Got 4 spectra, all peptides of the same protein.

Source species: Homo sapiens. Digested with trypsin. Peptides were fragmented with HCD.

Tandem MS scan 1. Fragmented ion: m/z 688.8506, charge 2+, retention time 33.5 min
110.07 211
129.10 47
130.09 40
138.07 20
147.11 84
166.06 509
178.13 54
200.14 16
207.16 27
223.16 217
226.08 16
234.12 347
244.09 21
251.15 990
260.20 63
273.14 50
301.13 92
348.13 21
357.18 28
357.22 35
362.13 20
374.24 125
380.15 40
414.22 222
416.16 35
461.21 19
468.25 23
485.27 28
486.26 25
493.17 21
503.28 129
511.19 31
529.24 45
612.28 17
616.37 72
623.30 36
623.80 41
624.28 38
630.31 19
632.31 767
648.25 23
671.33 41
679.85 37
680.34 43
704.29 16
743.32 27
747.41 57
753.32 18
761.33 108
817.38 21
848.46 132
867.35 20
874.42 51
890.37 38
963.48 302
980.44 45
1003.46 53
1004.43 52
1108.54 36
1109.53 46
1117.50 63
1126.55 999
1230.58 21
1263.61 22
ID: IHYDTMIENLK (near certain, 99%)
Explained peaks: 147.11 = y1, 260.20 = y2, 374.24 = y3, 503.28 = y4, 616.37 = y5, 747.41 = y6, 848.46 = y7, 963.48 = y8, 1126.55 = y9, 1263.61 = y10, 632.31 = y10++, 251.15 = b2, 414.22 = b3, 529.24 = b4, 761.33 = b6, 874.42 = b7, 1003.46 = b8, 1117.50 = b9, 1230.58 = b10, 129.10 = y1-H2O, 130.09 = y1-NH3, 357.22 = y3-NH3, 485.27 = y4-H2O, 486.26 = y4-NH3, 1108.54 = y9-H2O, 1109.53 = y9-NH3, 623.30 = y10-H2O++, 623.80 = y10-NH3++, 612.28 = b5-H2O, 743.32 = b6-H2O, 223.16 = a2, 679.85 = prec-H2O++, 226.08 = EN-H2O internal, 244.09 = EN internal, 273.14 = HY-CO internal, 301.13 = HY internal, 348.13 = DTM internal, 357.18 = IEN internal, 362.13 = YDT-H2O internal, 380.15 = YDT internal, 416.16 = HYD internal, 461.21 = DTMI internal, 511.19 = YDTM internal, 110.07 = imm. H, 680.34 = prec-H2O++ iso1

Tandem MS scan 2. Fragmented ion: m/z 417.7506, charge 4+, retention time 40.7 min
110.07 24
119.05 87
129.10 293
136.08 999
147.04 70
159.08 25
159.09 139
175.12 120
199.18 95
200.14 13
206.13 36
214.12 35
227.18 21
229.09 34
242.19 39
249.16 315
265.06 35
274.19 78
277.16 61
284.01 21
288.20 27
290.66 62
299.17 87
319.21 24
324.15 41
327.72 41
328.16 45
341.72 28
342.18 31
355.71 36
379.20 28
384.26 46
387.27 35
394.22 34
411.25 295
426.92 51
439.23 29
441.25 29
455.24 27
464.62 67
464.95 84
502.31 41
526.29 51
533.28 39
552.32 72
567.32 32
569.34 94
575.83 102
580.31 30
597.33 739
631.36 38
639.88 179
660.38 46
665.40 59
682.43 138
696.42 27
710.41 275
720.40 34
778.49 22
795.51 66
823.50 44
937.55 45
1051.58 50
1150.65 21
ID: YLLKVNNLIWHVR (near certain, 99%)
Explained peaks: 175.12 = y1, 274.19 = y2, 411.25 = y3, 206.13 = y3++, 597.33 = y4, 299.17 = y4++, 710.41 = y5, 355.71 = y5++, 823.50 = y6, 937.55 = y7, 1051.58 = y8, 526.29 = y8++, 1150.65 = y9, 575.83 = y9++, 639.88 = y10++, 426.92 = y10+++, 696.42 = y11++, 464.62 = y11+++, 502.31 = y12+++, 277.16 = b2, 394.22 = y3-NH3, 580.31 = y4-NH3, 290.66 = y4-NH3++, 567.32 = y9-NH3++, 631.36 = y10-NH3++, 249.16 = a2, 199.18 = LL-CO internal, 214.12 = VN internal, 227.18 = LL internal, 229.09 = NN internal, 242.19 = LK internal, 324.15 = WH internal, 328.16 = VNN internal, 342.18 = NNL internal, 441.25 = VNNL internal, 110.07 = imm. H, 136.08 = imm. Y, 159.09 = imm. W, 464.95 = y11+++ iso1

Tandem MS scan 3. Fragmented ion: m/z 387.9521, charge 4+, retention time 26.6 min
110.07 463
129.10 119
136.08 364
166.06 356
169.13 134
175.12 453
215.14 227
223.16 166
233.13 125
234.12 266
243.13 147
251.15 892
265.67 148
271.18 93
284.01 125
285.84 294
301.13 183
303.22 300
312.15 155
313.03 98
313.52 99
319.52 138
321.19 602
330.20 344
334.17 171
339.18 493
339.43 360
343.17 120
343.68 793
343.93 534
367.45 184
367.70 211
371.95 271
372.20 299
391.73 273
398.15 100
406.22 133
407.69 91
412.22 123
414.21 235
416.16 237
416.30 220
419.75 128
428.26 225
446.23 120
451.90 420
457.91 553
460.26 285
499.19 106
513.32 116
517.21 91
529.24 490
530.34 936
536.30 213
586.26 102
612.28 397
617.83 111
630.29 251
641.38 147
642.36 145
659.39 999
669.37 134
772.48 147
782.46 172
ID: IHYDTM(+15.99)IENLKR (near certain, 99%)
Explained peaks: 175.12 = y1, 303.22 = y2, 416.30 = y3, 530.34 = y4, 265.67 = y4++, 659.39 = y5, 330.20 = y5++, 772.48 = y6, 460.26 = y7++, 251.15 = b2, 414.21 = b3, 529.24 = b4, 630.29 = b5, 513.32 = y4-NH3, 641.38 = y5-H2O, 642.36 = y5-NH3, 321.19 = y5-H2O++, 428.26 = y7-CH4SO++, 612.28 = b5-H2O, 223.16 = a2, 371.95 = prec-CH4SO++++, 215.14 = IE-CO internal, 243.13 = IE internal, 301.13 = HY internal, 416.16 = HYD internal, 517.21 = HYDT internal, 110.07 = imm. H, 136.08 = imm. Y, 372.20 = prec-CH4SO++++ iso1

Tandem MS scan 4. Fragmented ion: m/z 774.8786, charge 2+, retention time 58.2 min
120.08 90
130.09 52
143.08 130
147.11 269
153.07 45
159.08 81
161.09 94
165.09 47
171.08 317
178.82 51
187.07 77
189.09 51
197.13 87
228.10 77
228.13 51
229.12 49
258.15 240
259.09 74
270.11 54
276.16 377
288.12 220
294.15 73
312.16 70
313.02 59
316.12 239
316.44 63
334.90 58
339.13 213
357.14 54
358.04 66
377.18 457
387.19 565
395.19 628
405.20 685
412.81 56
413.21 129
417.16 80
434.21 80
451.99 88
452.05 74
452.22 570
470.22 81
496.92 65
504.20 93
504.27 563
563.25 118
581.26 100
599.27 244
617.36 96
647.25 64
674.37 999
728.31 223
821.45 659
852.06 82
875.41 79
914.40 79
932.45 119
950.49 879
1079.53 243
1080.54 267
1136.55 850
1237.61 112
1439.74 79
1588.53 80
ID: (-17.03)-QLSTGEEFGLVEEK (near certain, 99%)
Explained peaks: 147.11 = y1, 276.16 = y2, 405.20 = y3, 504.27 = y4, 617.36 = y5, 674.37 = y6, 821.45 = y7, 950.49 = y8, 1079.53 = y9, 1136.55 = y10, 1237.61 = y11, 312.16 = b3, 413.21 = b4, 470.22 = b5, 599.27 = b6, 728.31 = b7, 130.09 = y1-NH3, 258.15 = y2-H2O, 387.19 = y3-H2O, 294.15 = b3-H2O, 395.19 = b4-H2O, 452.22 = b5-H2O, 581.26 = b6-H2O, 914.40 = b9-H2O, 197.13 = a2, 159.08 = TG internal, 161.09 = ST-CO internal, 171.08 = ST-H2O internal, 187.07 = GE internal, 189.09 = ST internal, 229.12 = VE internal, 259.09 = EE internal, 270.11 = TGE-H2O internal, 288.12 = TGE internal, 316.12 = GEE internal, 417.16 = TGEE internal, 120.08 = imm. F, 1080.54 = y9 iso1

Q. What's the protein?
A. LIM/homeobox protein Lhx6 (LHX6, Q9UPM6).

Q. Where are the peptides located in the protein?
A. YLLKVNNLIWHVR (81-93), QLSTGEEFGLVEEK (165-178), IHYDTMIENLK (183-193), IHYDTMIENLKR (183-194).

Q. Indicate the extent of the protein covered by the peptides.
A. The coverage comes to 39 of 363 residues, or 11%.